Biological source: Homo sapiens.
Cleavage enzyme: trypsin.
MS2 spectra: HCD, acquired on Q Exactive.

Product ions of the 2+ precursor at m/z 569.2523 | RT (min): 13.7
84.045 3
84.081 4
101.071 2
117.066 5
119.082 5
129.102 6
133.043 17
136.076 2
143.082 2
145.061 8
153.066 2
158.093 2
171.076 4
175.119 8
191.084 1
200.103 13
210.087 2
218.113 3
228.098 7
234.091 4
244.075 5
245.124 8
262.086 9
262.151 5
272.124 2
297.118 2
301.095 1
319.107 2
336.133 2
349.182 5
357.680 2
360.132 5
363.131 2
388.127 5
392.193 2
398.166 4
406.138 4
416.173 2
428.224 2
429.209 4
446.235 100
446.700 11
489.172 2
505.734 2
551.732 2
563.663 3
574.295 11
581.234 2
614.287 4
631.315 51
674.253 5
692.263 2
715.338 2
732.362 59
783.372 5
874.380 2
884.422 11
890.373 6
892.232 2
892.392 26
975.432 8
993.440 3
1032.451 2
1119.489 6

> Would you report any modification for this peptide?
Yes. Modification entry: carbamidomethylation on C4.

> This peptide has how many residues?
It has 11 residues.

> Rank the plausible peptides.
{"SGTC[+57.0215]TGQPSSR": "99%"}

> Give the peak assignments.
84.045: Imm-Q-NH3, 101.071: Imm-Q, 117.066: a2, 133.043: Imm-C(cam), 145.061: b2, 158.093: y1-NH3, 175.119: y1, 218.113: a3, 228.098: b3-H2O, 234.091: internal TC[+57.0215]-CO, 244.075: internal TC[+57.0215]-H2O, 245.124: y2-NH3, 262.086: internal TC[+57.0215], 262.151: y2, 272.124: internal PSS, 301.095: internal GTC[+57.0215]-H2O, 319.107: internal GTC[+57.0215], 349.182: y3, 357.680: y7-H2O^2+, 363.131: internal TC[+57.0215]T, 388.127: b4-H2O, 406.138: b4, 428.224: y4-H2O, 429.209: y4-NH3, 446.235: y4, 446.700: y8^2+, 489.172: b5-H2O, 574.295: y5, 614.287: y6-NH3, 631.315: y6, 674.253: b7-H2O, 692.263: b7, 715.338: y7-NH3, 732.362: y7, 874.380: y8-H2O, 892.392: y8, 975.432: y9-H2O, 993.440: y9, 1032.451: y10-H2O

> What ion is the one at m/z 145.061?
The peak at m/z 145.061 is the ion b2, which here means the first 2 residues (SG), charge 1+.

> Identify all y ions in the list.
y1, y2, y3, y4, y5, y6, y7, y8 and y9.